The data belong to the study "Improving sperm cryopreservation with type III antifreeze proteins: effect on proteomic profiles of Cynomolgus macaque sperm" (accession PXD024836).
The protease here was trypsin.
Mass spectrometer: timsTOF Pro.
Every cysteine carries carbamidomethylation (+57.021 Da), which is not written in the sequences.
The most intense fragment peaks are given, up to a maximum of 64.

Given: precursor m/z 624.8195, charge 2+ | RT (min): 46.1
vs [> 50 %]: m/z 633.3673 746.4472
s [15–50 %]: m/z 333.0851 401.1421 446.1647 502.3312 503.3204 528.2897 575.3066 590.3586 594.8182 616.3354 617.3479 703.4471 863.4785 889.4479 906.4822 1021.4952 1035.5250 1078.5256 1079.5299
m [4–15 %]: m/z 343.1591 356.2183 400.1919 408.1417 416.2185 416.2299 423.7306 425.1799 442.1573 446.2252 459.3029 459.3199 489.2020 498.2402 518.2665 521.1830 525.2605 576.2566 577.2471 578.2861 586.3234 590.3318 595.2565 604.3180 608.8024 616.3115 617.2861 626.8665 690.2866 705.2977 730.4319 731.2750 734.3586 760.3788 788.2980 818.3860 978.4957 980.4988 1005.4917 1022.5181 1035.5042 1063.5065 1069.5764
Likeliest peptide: GLGDCIMK(carb)IAK (80%); GLGDCIMKIAK(carb) (10%)
Measured neutral mass: 1247.624 Da
Ions assigned for the leading candidate: internal-GDC (333.0851) | b4 (343.1591) | internal-IMK(carb) (416.2299) | internal-LGDC (446.1647) | y4 (502.3312) | internal-CIMK(carb) (576.2566) | precursor-NH3^2 (616.3115) | y5-NH3 (616.3354) | y5 (633.3673) | y6 (746.4472) | y7-NH3 (889.4479) | y7 (906.4822) | y8 (1021.4952) | y9 (1078.5256)